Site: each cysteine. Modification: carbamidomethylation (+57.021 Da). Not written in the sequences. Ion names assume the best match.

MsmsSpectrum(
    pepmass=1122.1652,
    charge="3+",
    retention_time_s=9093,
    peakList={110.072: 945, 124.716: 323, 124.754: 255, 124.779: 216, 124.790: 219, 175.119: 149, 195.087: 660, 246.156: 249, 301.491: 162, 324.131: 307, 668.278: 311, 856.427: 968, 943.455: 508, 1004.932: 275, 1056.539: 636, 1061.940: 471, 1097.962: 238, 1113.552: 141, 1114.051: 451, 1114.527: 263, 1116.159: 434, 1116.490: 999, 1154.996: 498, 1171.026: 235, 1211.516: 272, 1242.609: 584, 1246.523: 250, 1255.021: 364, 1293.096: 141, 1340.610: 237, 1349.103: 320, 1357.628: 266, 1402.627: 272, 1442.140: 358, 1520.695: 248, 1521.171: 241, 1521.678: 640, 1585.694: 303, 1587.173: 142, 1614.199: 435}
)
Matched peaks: y1 +R 175.119, y2 +A 246.156, y8 856.427, y9 +S 943.455, y10 +L 1056.539, y12 +AD 1242.609, y13 +D 1357.628, y14 +Y 1520.695, y20++ 1171.026, y23++ +NLE 1349.103, y24++ +W 1442.140, y26++ +SA 1521.171, y27++ +E 1585.694, y28++ +G 1614.199, b2 +HG 195.087, b3 +E 324.131, b6 +SAW 668.278, b17++ 1061.940, b20++ +ADL 1211.516, b21++ +S 1255.021, y13-NH3 1340.610, b21-NH3++ 1246.523, b28-NH3++ 1587.173, parent-H2O+++ 1116.159, parent-NH3+++ 1116.490, imm(H) 110.072, y26++ isotope 1521.678
Possible peptides:
  HGESAWNLENRFCGWYDADLSPAGQQEAR: almost certain
Mods: only the fixed ones | Elemental formula: C145H206N44O48S | Precursor error: -0.4 ppm | Backbone bonds with an ion: 14 of 28 | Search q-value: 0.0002 | Taxon: Gallus gallus | Order taken from the database: S4-A5, N7-E9, N10-W15, A18-D19, P22-E27

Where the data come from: Sample details: organism: Gallus gallus; fraction: high-pH fraction 7. Enzymatic digestion was performed using trypsin. Spectra were acquired by HCD fragmentation; the instrument was Q Exactive.